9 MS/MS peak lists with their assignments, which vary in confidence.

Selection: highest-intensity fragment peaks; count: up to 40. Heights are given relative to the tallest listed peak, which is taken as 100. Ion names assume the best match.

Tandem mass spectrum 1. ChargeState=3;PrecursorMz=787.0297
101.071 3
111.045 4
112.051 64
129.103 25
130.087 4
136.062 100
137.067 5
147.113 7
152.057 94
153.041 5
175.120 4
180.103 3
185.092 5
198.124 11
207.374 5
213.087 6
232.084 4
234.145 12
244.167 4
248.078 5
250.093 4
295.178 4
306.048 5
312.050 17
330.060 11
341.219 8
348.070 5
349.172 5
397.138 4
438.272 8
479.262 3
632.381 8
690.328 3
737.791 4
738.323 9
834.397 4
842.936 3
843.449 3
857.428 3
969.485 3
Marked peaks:
* 129.10 = y1-H2O
* 198.12 = b2-H3PO4
* 632.38 = y6
* 438.27 = y4
* 341.22 = y3
* 147.11 = y1
* 834.40 = y16++
* 130.09 = y1-NH3
* 295.18 = b3-H3PO4
* 244.17 = y2
* 101.07 = Imm-Q
Top hit: S(ph)KPTTPSNEQAGGPS(ph)KPPPPPK - 40% / S(ph)KPTT(ph)PSNEQAGGPSKPPPPPK - 25% / S(ph)KPT(ph)TPSNEQAGGPSKPPPPPK - 10%
Positional isomers that this scan does not fully resolve.

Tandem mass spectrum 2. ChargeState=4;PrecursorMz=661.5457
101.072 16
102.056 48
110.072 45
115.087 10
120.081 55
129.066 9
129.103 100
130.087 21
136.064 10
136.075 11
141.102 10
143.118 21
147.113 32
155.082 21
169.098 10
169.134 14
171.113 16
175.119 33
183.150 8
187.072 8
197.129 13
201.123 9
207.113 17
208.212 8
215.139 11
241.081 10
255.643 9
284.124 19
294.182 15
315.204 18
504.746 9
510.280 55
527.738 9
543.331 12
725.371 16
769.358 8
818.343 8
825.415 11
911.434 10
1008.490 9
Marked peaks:
* 120.08 = Imm-F
* 510.28 = y4
* 102.06 = Imm-E
* 110.07 = Imm-H
* 175.12 = y1
* 284.12 = int(GEP)
* 207.11 = y3++
* 725.37 = y6
* 101.07 = Imm-Q
* 911.43 = y8
* 527.74 = b10-H3PO4++
* 1008.49 = y9
* 255.64 = y4++
* 504.75 = y9++
* 769.36 = b15-H3PO4++
* 818.34 = b15++
Top hit: SFSHASRPDS(ph)PVTGEPGESQPTHR - 40% / S(ph)FSHASRPDSPVTGEPGESQPTHR - 25% / SFS(ph)HASRPDSPVTGEPGESQPTHR - 15% / SFSHAS(ph)RPDSPVTGEPGESQPTHR - 10%
Positional isomers that this scan does not fully resolve.
Source protein: Histidine kinase group protein (NCU08650, V5INS4)

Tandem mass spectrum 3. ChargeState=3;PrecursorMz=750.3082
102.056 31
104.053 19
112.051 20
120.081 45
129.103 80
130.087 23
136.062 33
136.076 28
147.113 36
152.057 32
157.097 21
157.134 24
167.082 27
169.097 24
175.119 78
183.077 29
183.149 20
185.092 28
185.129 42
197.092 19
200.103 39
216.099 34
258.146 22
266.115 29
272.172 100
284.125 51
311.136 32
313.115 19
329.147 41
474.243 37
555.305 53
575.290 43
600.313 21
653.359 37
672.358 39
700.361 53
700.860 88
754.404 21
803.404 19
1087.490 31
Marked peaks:
* 175.12 = y1
* 575.29 = y6
* 329.15 = b3
* 200.10 = b2
* 474.24 = y5
* 311.14 = b3-H2O
* 102.06 = Imm-E
* 183.08 = b2-NH3
* 803.40 = y8
* 104.05 = Imm-M
Top hit: AQEMEIDTTS(ph)MEDLTGNGAR - 60% / AQEMEIDTT(ph)SMEDLTGNGAR - 15% / AQEMEIDT(ph)TSMEDLTGNGAR - 15%
Positional isomers that this scan does not fully resolve.
Source protein: G-protein coupled receptor (gpr-3, Q7S0B5)

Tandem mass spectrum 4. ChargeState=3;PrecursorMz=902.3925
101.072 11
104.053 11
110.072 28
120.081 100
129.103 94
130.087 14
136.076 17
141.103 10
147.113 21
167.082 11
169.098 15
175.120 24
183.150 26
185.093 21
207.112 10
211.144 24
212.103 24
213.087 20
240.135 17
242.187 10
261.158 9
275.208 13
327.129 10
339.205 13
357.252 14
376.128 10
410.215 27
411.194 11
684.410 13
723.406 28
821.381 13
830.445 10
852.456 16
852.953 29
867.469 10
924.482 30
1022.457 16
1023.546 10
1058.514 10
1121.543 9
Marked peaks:
* 120.08 = Imm-F
* 129.10 = y1-H2O
* 924.48 = y10-H3PO4
* 723.41 = y7-H3PO4
* 110.07 = Imm-H
* 183.15 = int(PL-CO)
* 211.14 = int(PL)
* 212.10 = int(PN)
* 147.11 = y1
* 185.09 = a2
* 213.09 = b2
* 136.08 = Imm-Y
* 1022.46 = y10
* 169.10 = int(PA)
* 357.25 = y3
* 130.09 = y1-NH3
* 821.38 = y7
* 411.19 = y7++
* 104.05 = Imm-M
* 242.19 = y2-H2O
* 141.10 = int(PA-CO)
* 327.13 = b3
* 1023.55 = y11-H3PO4
Top hit: DPNPYFSHGGFMSFVGGSPAES(ph)PLK - 90%
Precursor error: -4.1 ppm | Source protein: CBM21 domain-containing protein (NCU08779, U9W3Q8)

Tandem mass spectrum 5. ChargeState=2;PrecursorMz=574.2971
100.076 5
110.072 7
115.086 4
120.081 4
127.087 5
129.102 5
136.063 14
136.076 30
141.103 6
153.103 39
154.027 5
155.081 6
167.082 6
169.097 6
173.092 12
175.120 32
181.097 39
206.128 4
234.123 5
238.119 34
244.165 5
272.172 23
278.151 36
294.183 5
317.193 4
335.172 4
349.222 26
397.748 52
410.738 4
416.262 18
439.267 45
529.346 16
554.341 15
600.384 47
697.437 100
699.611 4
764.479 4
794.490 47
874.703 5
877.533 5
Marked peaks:
* 697.44 = y7
* 397.75 = y8++
* 600.38 = y6
* 794.49 = y8
* 439.27 = y9-H3PO4++
* 175.12 = y1
* 349.22 = y7++
* 416.26 = y4
* 529.35 = y5
* 173.09 = b2
* 155.08 = b2-H2O
* 169.10 = int(PA)
* 141.10 = int(PA-CO)
* 877.53 = y9-H3PO4
* 317.19 = y3
Top hit: ATT(ph)PPAIVAAR - 99%
Precursor error: -0.2 ppm | Source protein: Poly(A) polymerase (NCU08022, Q7SAL9)

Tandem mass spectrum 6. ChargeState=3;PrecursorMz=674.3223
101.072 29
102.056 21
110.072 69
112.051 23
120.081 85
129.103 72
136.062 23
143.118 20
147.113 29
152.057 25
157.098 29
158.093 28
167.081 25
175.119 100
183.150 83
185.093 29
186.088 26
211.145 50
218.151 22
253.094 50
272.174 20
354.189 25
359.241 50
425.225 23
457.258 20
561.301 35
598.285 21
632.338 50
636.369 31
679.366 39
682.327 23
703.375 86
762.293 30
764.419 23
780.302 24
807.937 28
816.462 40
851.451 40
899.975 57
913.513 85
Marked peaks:
* 175.12 = y1
* 703.38 = y7
* 913.51 = y9
* 632.34 = y6
* 359.24 = y3
* 816.46 = y8
* 561.30 = y5
* 101.07 = Imm-Q
* 158.09 = y1-NH3
* 598.29 = int(PSQVAD)
* 102.06 = a1
* 457.26 = y9++
Top hit: EST(ph)PSQVADLPLAASDLAR - 45% / ESTPS(ph)QVADLPLAASDLAR - 25% / ES(ph)TPSQVADLPLAASDLAR - 20%
Positional isomers that this scan does not fully resolve.
Source protein: Ubiquitin-protein ligase (NCU08033, Q7SAK8)

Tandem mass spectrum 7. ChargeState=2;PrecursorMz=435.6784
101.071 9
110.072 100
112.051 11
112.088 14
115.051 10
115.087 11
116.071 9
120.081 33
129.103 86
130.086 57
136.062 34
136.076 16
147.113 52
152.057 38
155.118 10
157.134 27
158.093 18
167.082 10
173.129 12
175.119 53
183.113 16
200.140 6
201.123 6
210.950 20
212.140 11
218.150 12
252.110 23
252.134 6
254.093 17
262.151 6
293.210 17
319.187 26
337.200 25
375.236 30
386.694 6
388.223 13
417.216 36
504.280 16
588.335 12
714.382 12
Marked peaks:
* 110.07 = Imm-H
* 129.10 = y1-H2O
* 130.09 = y1-NH3
* 147.11 = y1
* 120.08 = Imm-F
* 252.11 = b2
* 218.15 = y2
* 386.69 = p-H3PO4++
* 201.12 = y2-NH3
* 200.14 = y2-H2O
Top hit: HNS(ph)FSAK - 85% / HNSFS(ph)AK - 10%
Positional isomers that this scan does not fully resolve.
Precursor error: -1.2 ppm | Source protein: Acetyltransferase (NCU04340, V5IMF5)

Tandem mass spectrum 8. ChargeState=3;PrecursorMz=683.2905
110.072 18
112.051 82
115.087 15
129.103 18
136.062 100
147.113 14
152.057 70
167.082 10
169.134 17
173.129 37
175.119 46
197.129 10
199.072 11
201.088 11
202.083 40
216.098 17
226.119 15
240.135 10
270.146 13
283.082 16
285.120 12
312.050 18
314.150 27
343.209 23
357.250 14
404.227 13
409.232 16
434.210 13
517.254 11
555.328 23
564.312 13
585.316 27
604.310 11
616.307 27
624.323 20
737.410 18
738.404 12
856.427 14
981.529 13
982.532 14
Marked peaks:
* 175.12 = y1
* 202.08 = b2
* 616.31 = y5
* 404.23 = y3
Top hit: SNLPQRSS(ph)S(ph)PFAPDTQR - 50% / SNLPQRS(ph)SS(ph)PFAPDTQR - 30% / SNLPQRS(ph)S(ph)SPFAPDTQR - 5% / S(ph)NLPQRSSS(ph)PFAPDTQR - 5%
Positional isomers that this scan does not fully resolve.
Source protein: Swi4 (NCU07246, Q7RW59)

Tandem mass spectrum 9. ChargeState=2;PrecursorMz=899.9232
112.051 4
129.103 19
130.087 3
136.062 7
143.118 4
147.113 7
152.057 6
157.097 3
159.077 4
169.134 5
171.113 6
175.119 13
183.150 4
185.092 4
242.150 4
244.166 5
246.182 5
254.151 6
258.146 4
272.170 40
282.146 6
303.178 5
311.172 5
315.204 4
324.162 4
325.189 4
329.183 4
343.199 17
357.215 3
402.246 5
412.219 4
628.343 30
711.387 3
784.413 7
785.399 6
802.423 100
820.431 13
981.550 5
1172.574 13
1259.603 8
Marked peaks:
* 628.34 = y5
* 343.20 = b4
* 175.12 = y1
* 1172.57 = y11-H3PO4
* 1259.60 = y12-H3PO4
* 254.15 = b3-H2O
* 244.17 = a3
* 402.25 = y3
* 303.18 = y2
* 325.19 = b4-H2O
* 242.15 = int(GIA)
* 315.20 = a4
* 258.15 = int(AVS)
* 159.08 = b2
* 711.39 = y6-H3PO4
Top hit: TGIAVSPSGGYT(ph)PEVQR - 85% / TGIAVSPS(ph)GGYTPEVQR - 5% / TGIAVS(ph)PSGGYTPEVQR - 5%
Positional isomers that this scan does not fully resolve.
Precursor error: +1.1 ppm | Source protein: Histone deacetylation protein Rxt3 (NCU08417, V5INS1)

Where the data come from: The biological material was derived from Neurospora crassa. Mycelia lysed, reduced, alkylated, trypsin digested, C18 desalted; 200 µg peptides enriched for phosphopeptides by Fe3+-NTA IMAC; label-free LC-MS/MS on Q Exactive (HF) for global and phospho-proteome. For digestion, trypsin was used.